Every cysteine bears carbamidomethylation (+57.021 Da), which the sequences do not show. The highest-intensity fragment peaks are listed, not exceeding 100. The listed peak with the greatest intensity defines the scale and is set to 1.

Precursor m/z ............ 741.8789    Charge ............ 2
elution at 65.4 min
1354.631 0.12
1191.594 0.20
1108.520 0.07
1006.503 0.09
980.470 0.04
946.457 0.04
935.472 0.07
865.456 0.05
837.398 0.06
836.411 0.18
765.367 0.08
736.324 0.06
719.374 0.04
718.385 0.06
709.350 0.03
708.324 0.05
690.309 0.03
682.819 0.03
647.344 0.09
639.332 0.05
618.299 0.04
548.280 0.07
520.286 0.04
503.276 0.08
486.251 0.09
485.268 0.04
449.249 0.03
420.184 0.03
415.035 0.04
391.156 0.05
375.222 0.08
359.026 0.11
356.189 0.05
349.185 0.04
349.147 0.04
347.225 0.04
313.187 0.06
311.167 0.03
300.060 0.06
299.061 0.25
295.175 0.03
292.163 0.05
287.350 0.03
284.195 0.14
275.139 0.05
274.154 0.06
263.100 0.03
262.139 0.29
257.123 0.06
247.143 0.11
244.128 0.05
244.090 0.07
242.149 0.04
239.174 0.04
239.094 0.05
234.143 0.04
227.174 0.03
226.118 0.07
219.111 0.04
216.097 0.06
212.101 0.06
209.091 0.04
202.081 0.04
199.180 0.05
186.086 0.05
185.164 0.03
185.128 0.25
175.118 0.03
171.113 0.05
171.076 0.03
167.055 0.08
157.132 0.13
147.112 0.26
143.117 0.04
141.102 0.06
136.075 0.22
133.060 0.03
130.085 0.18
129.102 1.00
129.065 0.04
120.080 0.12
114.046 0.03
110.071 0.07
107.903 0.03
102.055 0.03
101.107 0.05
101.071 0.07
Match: KYGGAAVAFDQIDK
Chance of being right: 99%
Mods: none
Monoisotopic mass: 1481.7514 Da
Mass error: -5.5 ppm
Backbone bonds with an ion: 12 of 13
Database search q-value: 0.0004
Measured neutral mass: 1481.743 Da
Peak annotations: 147.112 is y(1), 262.139 is y(2), 375.222 is y(3), 503.276 is y(4), 618.299 is y(5), 765.367 is y(6), 836.411 is y(7), 935.472 is y(8), 1006.503 is y(9), 1191.594 is y(12), 1354.631 is y(13), 292.163 is b(2), 349.185 is b(3), 548.280 is b(6), 647.344 is b(7), 718.385 is b(8), 865.456 is b(9), 980.470 is b(10), 1108.520 is b(11), 129.102 is y(1)-H2O, 130.085 is y(1)-NH3, 244.128 is y(2)-H2O, 485.268 is y(4)-H2O, 486.251 is y(4)-NH3, 274.154 is b(2)-H2O, 275.139 is b(2)-NH3, 101.107 is a(1), 520.286 is a(6), 186.086 is int. GGA, 242.149 is int. AAV, 257.123 is int. GGAA, 313.187 is int. AAVA, 349.147 is int. YGGA, 391.156 is int. FDQ, 101.071 is Imm-Q, 120.080 is Imm-F, 136.075 is Imm-Y

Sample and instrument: Peptides were produced with trypsin as the protease. Spectra were recorded on Q Exactive using HCD fragmentation.